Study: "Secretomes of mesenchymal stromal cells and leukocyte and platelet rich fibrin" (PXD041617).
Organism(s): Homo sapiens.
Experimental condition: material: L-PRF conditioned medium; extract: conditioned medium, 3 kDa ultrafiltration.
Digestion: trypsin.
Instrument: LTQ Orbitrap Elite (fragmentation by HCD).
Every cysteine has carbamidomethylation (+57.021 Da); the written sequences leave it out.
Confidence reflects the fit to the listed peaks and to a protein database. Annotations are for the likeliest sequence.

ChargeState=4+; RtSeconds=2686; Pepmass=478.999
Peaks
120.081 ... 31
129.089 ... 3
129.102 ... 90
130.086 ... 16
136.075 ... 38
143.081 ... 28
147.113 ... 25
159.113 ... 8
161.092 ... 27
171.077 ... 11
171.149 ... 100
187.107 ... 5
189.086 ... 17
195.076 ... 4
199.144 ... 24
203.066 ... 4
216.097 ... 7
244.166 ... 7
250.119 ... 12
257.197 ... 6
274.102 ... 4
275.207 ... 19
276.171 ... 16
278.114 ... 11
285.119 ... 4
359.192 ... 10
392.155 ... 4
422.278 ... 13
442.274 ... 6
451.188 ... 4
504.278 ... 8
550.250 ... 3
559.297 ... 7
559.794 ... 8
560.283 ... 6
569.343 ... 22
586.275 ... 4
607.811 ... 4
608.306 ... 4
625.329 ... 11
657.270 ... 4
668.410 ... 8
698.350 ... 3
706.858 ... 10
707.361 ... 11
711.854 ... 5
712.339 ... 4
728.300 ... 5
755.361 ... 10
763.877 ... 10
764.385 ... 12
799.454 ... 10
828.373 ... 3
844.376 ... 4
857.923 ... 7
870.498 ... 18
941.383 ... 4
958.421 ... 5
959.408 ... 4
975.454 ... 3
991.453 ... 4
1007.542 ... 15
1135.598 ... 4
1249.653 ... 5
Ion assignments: 120.081 is F immonium; 129.102 is y1-H2O; 130.086 is y1-NH3; 136.075 is Y immonium; 147.113 is y1; 159.113 is int. VS-CO; 161.092 is int. ST-CO; 171.077 is int. ST-H2O; 171.149 is a2; 187.107 is int. VS; 189.086 is int. ST; 199.144 is b2; 216.097 is int. TN; 250.119 is int. NY-CO; 257.197 is y2-H2O; 275.207 is y2; 276.171 is int. FK; 278.114 is int. NY; 392.155 is int. NYN; 422.278 is y3; 504.278 is y8++; 559.794 is y9-NH3++; 569.343 is y4; 625.329 is y10++; 668.410 is y5; 698.350 is y11-NH3++; 706.858 is y11++; 707.361 is y11++ iso1; 755.361 is y12-NH3++; 763.877 is y12++; 764.385 is y12++ iso1; 799.454 is y6; 857.923 is y14++; 870.498 is y7; 1007.542 is y8; 1135.598 is y9; 1249.653 is y10
Candidate: VVSTNYNQHAMVFFKK [99%]
Modifications: none; Chemical formula: C88H133N23O23S; Calculated monoisotopic mass: 1911.9665 Da; Backbone bonds with an ion: 13 of 15; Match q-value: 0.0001; Source protein: Neutrophil gelatinase-associated lipocalin (LCN2, P80188); Taxon: Homo sapiens; Neutral mass: 1911.967 Da; Order not shown by the fragments: S3-T4